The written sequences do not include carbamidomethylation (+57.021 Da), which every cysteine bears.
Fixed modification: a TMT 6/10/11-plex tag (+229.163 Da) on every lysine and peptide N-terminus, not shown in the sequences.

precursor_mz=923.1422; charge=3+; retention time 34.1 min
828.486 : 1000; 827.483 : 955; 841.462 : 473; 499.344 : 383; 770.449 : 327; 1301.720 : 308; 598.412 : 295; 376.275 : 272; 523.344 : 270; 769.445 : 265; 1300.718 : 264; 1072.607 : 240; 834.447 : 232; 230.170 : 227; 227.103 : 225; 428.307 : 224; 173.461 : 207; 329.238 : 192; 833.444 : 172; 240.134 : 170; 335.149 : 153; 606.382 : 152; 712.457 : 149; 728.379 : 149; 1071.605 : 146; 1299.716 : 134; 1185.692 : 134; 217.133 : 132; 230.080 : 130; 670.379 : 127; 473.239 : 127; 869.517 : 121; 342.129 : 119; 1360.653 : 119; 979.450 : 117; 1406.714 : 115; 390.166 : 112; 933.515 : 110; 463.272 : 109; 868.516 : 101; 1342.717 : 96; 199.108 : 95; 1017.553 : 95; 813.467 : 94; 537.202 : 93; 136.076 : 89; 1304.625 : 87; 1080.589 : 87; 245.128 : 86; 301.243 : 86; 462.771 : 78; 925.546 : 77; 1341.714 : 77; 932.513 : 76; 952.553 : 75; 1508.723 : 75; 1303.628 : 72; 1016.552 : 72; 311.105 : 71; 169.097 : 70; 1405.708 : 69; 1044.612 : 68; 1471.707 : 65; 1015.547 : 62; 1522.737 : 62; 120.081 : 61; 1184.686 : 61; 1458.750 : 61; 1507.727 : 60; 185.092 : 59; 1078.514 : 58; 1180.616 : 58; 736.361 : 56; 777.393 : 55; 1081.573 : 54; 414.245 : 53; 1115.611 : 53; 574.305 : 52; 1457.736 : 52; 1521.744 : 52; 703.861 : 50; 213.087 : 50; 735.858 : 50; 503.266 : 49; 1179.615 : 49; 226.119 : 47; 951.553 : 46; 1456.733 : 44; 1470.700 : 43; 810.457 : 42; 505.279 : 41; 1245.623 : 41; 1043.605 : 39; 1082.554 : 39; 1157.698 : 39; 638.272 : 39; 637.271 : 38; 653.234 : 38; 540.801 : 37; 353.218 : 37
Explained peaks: 120.081 is imm F; 136.076 is imm Y; 230.170 is intact tag; 301.243 is a1; 329.238 is b1; 342.129 is DPE internal; 376.275 is y1; 390.166 is PEY internal; 428.307 is b2; 473.239 is DPFI internal; 499.344 is b3; 523.344 is y2; 537.202 is PEYM(ox) internal; 598.412 is b4; 606.382 is y3-CH4SO; 670.379 is y3; 712.457 is b5; 769.445 is y4-CH4SO; 810.457 is b6-NH3; 827.483 is b6; 828.486 is b6 iso1; 833.444 is y4; 868.516 is y5-CH4SO; 932.513 is y5; 1015.547 is y6-CH4SO; 1016.552 is y6-CH4SO iso1; 1043.605 is a8; 1071.605 is b8; 1184.686 is b9; 1299.716 is b10
Peptide: VVAVNDPFIDPEYM(ox)VYM(ox)FK (firm, 99%)
Molecular formula: C124[13C]8H197N23[15N]2O35S2 | Calculated mass: 2766.4054 Da | Precursor error: -0.2 ppm | Explained intensity: 47% | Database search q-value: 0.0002 | Organism: Homo sapiens | Precursor neutral mass: 2766.405 Da | Residues whose order the peaks leave open: P7-F8, P11-M14

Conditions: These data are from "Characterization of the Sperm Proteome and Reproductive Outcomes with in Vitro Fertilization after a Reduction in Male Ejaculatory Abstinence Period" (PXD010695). The specimen is from Homo sapiens. Recorded for this sample: material: sperm from semen; clinical group: normal. Digestion protease: trypsin. Instrument used: Orbitrap Fusion. Fragmentation used: HCD.